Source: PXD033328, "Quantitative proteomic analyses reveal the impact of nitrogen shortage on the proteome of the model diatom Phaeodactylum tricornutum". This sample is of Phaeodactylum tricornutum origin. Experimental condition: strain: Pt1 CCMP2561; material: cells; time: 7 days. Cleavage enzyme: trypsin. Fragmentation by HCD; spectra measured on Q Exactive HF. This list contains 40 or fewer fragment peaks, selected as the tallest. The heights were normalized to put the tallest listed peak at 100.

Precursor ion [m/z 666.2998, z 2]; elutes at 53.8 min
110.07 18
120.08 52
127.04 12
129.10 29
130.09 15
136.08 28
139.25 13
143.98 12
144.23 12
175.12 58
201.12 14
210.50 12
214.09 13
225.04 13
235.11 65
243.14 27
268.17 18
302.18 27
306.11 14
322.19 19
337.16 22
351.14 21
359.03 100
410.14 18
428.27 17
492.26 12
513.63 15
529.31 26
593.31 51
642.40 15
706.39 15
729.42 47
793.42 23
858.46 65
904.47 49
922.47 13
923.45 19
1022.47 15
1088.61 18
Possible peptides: {"DFM(ox)ESLTGM(ox)IR": "99%"}
Mods: oxidation on M3 and oxidation on M9
Formula: C55H90N14O20S2
Monoisotopic mass: 1330.5897 Da
Precursor mass error: -3.5 ppm
Intensity explained: 46%
Backbone bonds with an ion: 6 of 10
Protein: Uncharacterized protein (PTTT1_LOCUS40719, A0A8J9SDX5)
Taxon: Phaeodactylum tricornutum
Assigned peaks: 120.08 (immonium F), 175.12 (y1+), 235.11 (a2+), 306.11 (int TGM(ox)), 410.14 (b3+), 492.26 (y4+), 529.31 (y5-CH4SO+), 593.31 (y5+), 642.40 (y6-CH4SO+), 706.39 (y6+), 793.42 (y7+), 858.46 (y8-CH4SO+), 904.47 (y8-H2O+), 922.47 (y8+)